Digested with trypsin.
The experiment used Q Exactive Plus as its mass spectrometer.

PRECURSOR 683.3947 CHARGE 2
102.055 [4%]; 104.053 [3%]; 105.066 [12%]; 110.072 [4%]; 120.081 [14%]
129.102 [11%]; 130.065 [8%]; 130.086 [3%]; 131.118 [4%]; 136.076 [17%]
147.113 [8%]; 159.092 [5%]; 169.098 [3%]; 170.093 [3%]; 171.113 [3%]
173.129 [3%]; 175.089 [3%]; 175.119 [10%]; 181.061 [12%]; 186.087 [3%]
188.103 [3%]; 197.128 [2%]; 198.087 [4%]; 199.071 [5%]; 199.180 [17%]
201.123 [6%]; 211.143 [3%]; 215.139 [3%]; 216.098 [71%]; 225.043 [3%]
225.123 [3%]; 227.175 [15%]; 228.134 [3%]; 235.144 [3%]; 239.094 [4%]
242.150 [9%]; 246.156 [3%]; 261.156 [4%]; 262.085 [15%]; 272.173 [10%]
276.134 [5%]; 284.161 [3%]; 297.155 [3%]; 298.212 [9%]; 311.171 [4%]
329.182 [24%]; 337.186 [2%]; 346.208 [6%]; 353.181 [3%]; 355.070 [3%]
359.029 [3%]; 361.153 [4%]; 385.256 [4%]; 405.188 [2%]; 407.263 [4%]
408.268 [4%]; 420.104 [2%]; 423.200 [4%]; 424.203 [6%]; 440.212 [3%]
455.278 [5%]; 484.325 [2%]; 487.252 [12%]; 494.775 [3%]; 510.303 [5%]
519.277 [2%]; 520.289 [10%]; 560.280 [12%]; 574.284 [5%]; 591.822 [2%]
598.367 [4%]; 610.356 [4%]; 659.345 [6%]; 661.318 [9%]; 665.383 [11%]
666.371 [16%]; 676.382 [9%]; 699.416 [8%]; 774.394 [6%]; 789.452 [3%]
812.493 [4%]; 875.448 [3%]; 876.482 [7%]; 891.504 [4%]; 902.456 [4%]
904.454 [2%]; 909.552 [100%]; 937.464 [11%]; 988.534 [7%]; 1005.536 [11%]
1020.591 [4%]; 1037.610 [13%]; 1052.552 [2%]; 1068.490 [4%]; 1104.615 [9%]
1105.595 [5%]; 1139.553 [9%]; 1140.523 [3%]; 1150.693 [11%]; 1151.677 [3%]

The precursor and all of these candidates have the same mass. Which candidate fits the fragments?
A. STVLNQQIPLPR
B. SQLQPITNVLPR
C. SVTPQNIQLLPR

Choice B, SQLQPITNVLPR. Totals of matched b and y ions: 3 for A, 13 for B and 3 for C.

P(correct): 0.99
Assignments: y1 at 175.119, a2 at 188.103, b2-18 at 198.087, b2-17 at 199.071, b2 at 216.098, y2 at 272.173, b3-18 at 311.171, b3 at 329.182, y3 at 385.256, b4-17 at 440.212, y8(2+) at 455.278, y4 at 484.325, y9-18(2+) at 510.303, y5 at 598.367, y6 at 699.416, y7 at 812.493, y8 at 909.552, y9-17 at 1020.591, y9 at 1037.610, y10 at 1150.693
Further peaks fit a co-eluting peptide: LLAMYLSSPENK, 2+, precursor 683.36. Ions: y1 at 147.113, b2 at 227.175, y2 at 261.156, b3 at 298.212, y4 at 487.252, y5 at 574.284, y6 at 661.318, y8 at 937.464